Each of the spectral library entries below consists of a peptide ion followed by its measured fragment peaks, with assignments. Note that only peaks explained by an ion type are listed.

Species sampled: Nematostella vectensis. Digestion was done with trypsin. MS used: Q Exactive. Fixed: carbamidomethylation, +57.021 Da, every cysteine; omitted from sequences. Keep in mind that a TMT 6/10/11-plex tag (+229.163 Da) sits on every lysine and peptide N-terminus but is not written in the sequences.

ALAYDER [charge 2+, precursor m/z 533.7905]
peak 102.055 I=4 immonium E
peak 112.086 I=5 immonium R-NH3
peak 136.075 I=9 immonium Y
peak 157.108 I=2 y1-H2O
peak 158.092 I=7 y1-NH3
peak 175.118 I=40 y1
peak 185.128 I=1 LA internal
peak 217.081 I=1 DE-CO internal
peak 230.169 I=21 cleaved tag
peak 245.076 I=2 DE internal
peak 273.211 I=7 a1
peak 279.096 I=2 YD internal
peak 286.149 I=5 y2-H2O
peak 301.206 I=19 b1
peak 304.160 I=100 y2
peak 386.295 I=4 a2
peak 402.160 I=2 y3-NH3
peak 414.289 I=16 b2
peak 419.186 I=1 y3
peak 457.331 I=3 a3
peak 485.326 I=23 b3
peak 565.220 I=1 y4-NH3
peak 620.393 I=3 a4
peak 648.388 I=8 b4
peak 653.286 I=2 y5
peak 763.414 I=46 b5
peak 766.369 I=4 y6
Probability correct: 99%

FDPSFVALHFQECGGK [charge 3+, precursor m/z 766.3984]
peak 110.071 I=100 immonium H
peak 120.081 I=21 immonium F
peak 223.155 I=2 LH-CO internal
peak 230.170 I=38 cleaved tag
peak 251.150 I=5 LH internal
peak 257.139 I=6 HF-CO internal
peak 276.133 I=3 FQ internal
peak 285.134 I=8 HF internal
peak 322.187 I=2 ALH internal
peak 349.242 I=3 a1
peak 376.275 I=24 y1
peak 377.238 I=5 b1
peak 433.296 I=7 y2
peak 490.318 I=14 y3
peak 492.265 I=35 b2
peak 502.265 I=3 PSFVA internal
peak 650.347 I=21 y4
peak 652.831 I=2 y9^2
peak 658.338 I=4 b4-H2O
peak 676.349 I=6 b4
peak 779.388 I=19 y5
peak 795.422 I=4 a5
peak 805.406 I=9 b5-H2O
peak 823.417 I=29 b5
peak 889.434 I=4 y6-H2O
peak 890.422 I=12 y6-NH3
peak 894.493 I=4 a6
peak 907.447 I=18 y6
peak 922.485 I=28 b6
peak 965.525 I=3 a7
peak 993.522 I=41 b7
peak 1054.517 I=26 y7
peak 1078.612 I=4 a8
peak 1106.605 I=30 b8
peak 1191.576 I=19 y8
peak 1215.668 I=4 a9
peak 1243.664 I=9 b9
peak 1390.734 I=4 b10
peak 1518.788 I=3 b11
Probability correct: 99%

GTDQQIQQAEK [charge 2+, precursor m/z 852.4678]
peak 101.071 I=4 immonium Q
peak 230.169 I=100 cleaved tag
peak 287.190 I=11 b1
peak 360.243 I=5 a2
peak 376.274 I=62 y1
peak 388.238 I=8 b2
peak 503.264 I=91 b3
peak 505.316 I=26 y2
peak 576.352 I=29 y3
peak 631.322 I=16 b4
peak 686.399 I=5 y4-H2O
peak 687.383 I=5 y4-NH3
peak 704.410 I=25 y4
peak 731.385 I=16 a5
peak 759.380 I=47 b5
peak 814.457 I=5 y5-H2O
peak 815.442 I=10 y5-NH3
peak 832.469 I=29 y5
peak 872.463 I=31 b6
peak 945.551 I=21 y6
peak 972.525 I=4 a7
peak 1000.521 I=28 b7
peak 1056.584 I=4 y7-NH3
peak 1073.609 I=11 y7
peak 1100.588 I=5 a8
peak 1128.579 I=20 b8
peak 1184.641 I=11 y8-NH3
peak 1199.616 I=13 b9
peak 1201.668 I=26 y8
peak 1316.689 I=7 y9
peak 1328.656 I=18 b10
peak 1417.745 I=4 y10
Probability correct: 99%